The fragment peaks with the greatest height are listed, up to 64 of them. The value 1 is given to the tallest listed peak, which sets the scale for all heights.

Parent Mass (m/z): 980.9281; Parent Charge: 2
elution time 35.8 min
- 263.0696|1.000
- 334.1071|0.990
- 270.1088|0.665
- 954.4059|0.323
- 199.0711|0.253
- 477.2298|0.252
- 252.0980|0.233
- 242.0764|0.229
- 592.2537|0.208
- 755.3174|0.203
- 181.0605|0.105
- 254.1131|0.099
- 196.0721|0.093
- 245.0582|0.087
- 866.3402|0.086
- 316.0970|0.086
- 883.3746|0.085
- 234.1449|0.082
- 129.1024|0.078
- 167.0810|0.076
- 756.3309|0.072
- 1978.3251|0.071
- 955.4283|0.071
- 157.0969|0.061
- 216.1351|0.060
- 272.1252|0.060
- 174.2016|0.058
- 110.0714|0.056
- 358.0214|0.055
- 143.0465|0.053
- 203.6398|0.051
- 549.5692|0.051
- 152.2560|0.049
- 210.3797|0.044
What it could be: {"M[Oxidation]DAPSSSTTLAQYDNESK": 0.90}
PTMs: oxidation on M1
Molecular formula: C79H125N21O35S
Calculated monoisotopic mass: 1959.8368 Da
Error: +2.5 ppm
Bonds covered: 8 of 17
Protein match: Cytoplasmic tyrosine-protein kinase BMX (BMX, P51813)
Position in protein: 182-199
Species: Homo sapiens
Measured neutral mass: 1959.842 Da
Stretches of unproven order: M1-D2, P4-L10, N15-E16, S17-K18
Interpreted peaks: y1-H2O (129.1024); b2-CH4SO (199.0711); y2-H2O (216.1351); y2 (234.1449); b2-H2O (245.0582); internal PSS-H2O (254.1131); b2 (263.0696); b3-CH4SO (270.1088); internal PSS (272.1252); b3-H2O (316.0970); b3 (334.1071); y4 (477.2298); y5 (592.2537); y6 (755.3174); y7-NH3 (866.3402); y7 (883.3746); y8 (954.4059)

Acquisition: Species sampled: Homo sapiens. Sample details: strain: primary human umbilical vein endothelial cells (HUVEC); material: cells; extract: nuclear protein fraction; treatment: untreated control; method: Q Exactive, data-dependent label-free. Proteins were proteolysed with trypsin. Fragmentation type: HCD.